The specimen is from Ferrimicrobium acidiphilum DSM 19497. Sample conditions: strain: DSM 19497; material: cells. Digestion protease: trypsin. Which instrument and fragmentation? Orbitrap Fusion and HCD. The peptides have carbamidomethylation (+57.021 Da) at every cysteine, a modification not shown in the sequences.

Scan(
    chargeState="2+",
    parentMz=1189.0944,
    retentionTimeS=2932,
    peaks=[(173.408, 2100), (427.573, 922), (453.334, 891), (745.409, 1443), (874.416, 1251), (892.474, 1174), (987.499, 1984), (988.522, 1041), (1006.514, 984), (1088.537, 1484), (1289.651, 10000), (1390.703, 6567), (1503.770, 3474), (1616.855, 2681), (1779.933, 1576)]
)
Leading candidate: SPVGPCYLITPWNFPLAMGTR
Est. probability: 0.90
Not ruled out: none
Explained intensity: 90%; Cleavages seen: 8 of 20; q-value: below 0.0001; Source protein: Succinate-semialdehyde dehydrogenase [NADP(+)] GabD (gabD2, A0A0D8FTL2); Location: 150-170; Taxon: Ferrimicrobium acidiphilum; Neutral mass: 2376.174 Da; Residues whose order the peaks leave open: S1-C6, P11-W12, P15-R21
Explained peaks: 745.409 is y7+ | 892.474 is y8+ | 1006.514 is y9+ | 1289.651 is y11+ | 1390.703 is y12+ | 1503.770 is y13+ | 1616.855 is y14+ | 1779.933 is y15+ | 874.416 is b8+ | 987.499 is b9+ | 1088.537 is b10+ | 988.522 is y9-H2O+